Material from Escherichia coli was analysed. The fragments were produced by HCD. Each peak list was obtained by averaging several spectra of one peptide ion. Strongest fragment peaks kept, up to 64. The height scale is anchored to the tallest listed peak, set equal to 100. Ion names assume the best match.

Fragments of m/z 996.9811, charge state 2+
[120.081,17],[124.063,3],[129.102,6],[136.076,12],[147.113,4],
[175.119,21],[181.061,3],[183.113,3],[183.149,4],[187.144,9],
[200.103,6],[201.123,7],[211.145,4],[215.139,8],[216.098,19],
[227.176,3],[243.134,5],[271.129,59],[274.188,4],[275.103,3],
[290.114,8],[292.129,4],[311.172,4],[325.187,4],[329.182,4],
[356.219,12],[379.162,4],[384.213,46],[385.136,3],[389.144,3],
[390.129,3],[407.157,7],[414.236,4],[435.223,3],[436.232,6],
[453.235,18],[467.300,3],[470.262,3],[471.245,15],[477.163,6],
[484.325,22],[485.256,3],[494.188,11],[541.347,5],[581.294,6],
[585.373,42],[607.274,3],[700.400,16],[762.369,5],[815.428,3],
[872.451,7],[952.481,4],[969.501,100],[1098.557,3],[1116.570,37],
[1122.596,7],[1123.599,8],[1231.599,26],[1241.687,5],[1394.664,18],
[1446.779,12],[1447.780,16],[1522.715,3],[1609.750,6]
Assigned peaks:
969.501 → y9
271.129 → b2
384.213 → b3
585.373 → y5
1116.570 → y10
1231.599 → y11
484.325 → y4
175.119 → y1
216.098 → internal SQ
453.235 → b4-H2O
1394.664 → y12
120.081 → imm F
700.400 → y6
471.245 → b4
356.219 → a3
136.076 → imm Y
494.188 → internal SQYD
407.157 → internal QYD
201.123 → internal LS
872.451 → y8
1609.750 → y14
581.294 → b5-H2O
243.134 → a2
762.369 → b6
274.188 → y2
952.481 → y9-NH3
292.129 → internal QY
211.145 → internal PI
183.149 → internal PI-CO
329.182 → internal LSQ
311.172 → internal LSQ-H2O
379.162 → internal SQY
467.300 → y4-NH3
485.256 → y9^2
385.136 → internal PGDD
227.176 → internal LL
815.428 → y7
1522.715 → y13
1098.557 → y10-H2O
183.113 → internal LS-H2O
Best candidate: [Formyl]-ELLSQYDFPGDDTPIVR [very high, 99%]
Elemental formula: C89H133N21O31; Calculated monoisotopic mass: 1991.9476 Da; Share of listed intensity explained: 81%; Order not shown by the fragments: E1-L2, P14-I15